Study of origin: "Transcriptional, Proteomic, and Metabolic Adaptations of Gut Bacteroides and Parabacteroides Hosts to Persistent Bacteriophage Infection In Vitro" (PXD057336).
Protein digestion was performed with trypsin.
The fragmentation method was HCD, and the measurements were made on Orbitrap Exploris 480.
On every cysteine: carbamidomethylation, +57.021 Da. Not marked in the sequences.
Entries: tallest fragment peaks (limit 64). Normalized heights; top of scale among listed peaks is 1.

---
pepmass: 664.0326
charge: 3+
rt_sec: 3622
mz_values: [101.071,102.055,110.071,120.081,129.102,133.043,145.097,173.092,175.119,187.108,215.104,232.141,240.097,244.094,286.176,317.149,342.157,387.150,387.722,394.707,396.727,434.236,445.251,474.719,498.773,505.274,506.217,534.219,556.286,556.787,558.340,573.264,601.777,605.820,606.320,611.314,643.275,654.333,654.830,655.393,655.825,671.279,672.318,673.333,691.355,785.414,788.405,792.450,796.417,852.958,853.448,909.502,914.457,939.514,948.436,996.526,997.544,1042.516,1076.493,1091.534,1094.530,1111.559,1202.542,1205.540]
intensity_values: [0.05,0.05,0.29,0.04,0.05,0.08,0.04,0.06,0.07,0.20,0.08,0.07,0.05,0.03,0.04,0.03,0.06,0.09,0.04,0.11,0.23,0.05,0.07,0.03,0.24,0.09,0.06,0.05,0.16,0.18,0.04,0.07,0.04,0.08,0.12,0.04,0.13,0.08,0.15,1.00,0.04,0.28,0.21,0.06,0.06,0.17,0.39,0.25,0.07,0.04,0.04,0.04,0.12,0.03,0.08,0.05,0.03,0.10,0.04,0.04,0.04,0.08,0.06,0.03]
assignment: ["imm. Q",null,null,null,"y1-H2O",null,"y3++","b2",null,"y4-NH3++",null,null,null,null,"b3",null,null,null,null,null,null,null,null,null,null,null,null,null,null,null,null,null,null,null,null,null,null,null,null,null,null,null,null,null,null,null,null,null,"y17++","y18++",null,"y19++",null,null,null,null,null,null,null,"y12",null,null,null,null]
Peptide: TALLTSALKDGISSQGGTAAK
Estimated probability: 90%
Competing matches: n/a
Modifications: none | Chemical formula: C84H148N24O31 | Precursor mass error: +0.9 ppm | Matched intensity: 9% | Neutral mass: 1989.076 Da | Stretches of unproven order: T1-A2, T5-K9, D10-T18, A19-K21
Likely co-fragmented peptide: RTDAEVIEQCPWATTGR (3+, m/z 663.98): 175.12 = y1, 232.14 = y2, 434.24 = y4, 505.27 = y5, 573.26 = b5, 691.36 = y6, 785.41 = b7, 788.41 = y7, 914.46 = b8, 948.44 = y8, 1042.52 = b9, 1076.49 = y9, 1202.54 = b10, 1205.54 = y10